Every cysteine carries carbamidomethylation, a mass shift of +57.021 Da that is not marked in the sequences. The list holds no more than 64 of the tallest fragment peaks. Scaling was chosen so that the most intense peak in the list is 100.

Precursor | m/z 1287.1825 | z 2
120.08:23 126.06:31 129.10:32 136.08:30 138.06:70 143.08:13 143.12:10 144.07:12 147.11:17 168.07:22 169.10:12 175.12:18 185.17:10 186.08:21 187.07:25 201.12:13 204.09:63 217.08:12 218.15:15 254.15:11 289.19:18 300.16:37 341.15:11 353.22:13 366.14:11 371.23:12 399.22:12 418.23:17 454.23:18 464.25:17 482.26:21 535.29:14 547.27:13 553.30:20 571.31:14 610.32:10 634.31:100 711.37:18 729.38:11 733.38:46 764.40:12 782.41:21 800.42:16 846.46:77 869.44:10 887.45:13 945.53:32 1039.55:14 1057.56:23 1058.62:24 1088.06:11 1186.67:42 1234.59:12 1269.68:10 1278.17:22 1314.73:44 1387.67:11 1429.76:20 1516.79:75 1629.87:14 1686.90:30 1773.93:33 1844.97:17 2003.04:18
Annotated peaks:
y(1) +K	147.11
y(2) +A	218.15
y(3) +A	289.19
y(4) +E	418.23
y(5) +E	547.27
y(6) +S	634.31
y(7) +V	733.38
y(8) +L	846.46
y(9) +V	945.53
y(10) +L	1058.62
y(12) +GA	1186.67
y(14) +GA	1314.73
y(15) +D	1429.76
y(16) +S	1516.79
y(17) +I	1629.87
y(18) +G	1686.90
y(19) +S	1773.93
y(20) +A	1844.97
y(22) +GT	2003.04
y(24)^2 +TA	1088.06
b(2) +EG	187.07
b(3) +L	300.16
b(4) +V	399.22
b(6) +TA	571.31
b(8) +GT	729.38
b(9) +A	800.42
b(10) +S	887.45
b(12) +GI	1057.56
b(16)	1387.67
y(1)-H2O	129.10
y(2)-NH3	201.12
b(5)-H2O	482.26
b(6)-H2O	553.30
b(7)-H2O	610.32
b(8)-H2O	711.37
b(9)-H2O	782.41
b(10)-H2O	869.44
b(12)-H2O	1039.55
a(4)	371.23
precursor-H2O^2	1278.17
int SE	217.08
Assignment: EGLVTAGTASGISDGAGALVLVSEEAAK (prob. 99%)
Mods: none | Elemental formula: C109H185N29O42 | Calculated mass: 2572.3232 Da | Precursor error: +10.6 ppm | Explained intensity: 69% | Protein match: Putative acetyl transferase (Bmat1, C6L8Q2) | Protein's organism: Bombyx mori | Neutral mass: 2572.350 Da

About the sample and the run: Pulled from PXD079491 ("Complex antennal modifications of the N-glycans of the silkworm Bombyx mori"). Sample from Bombyx mori. Recorded for this sample: extract: HILIC glycopeptide enrichment, trypsin in-solution digest. Digestion: trypsin. Instrument and fragmentation method: Q Exactive HF, HCD.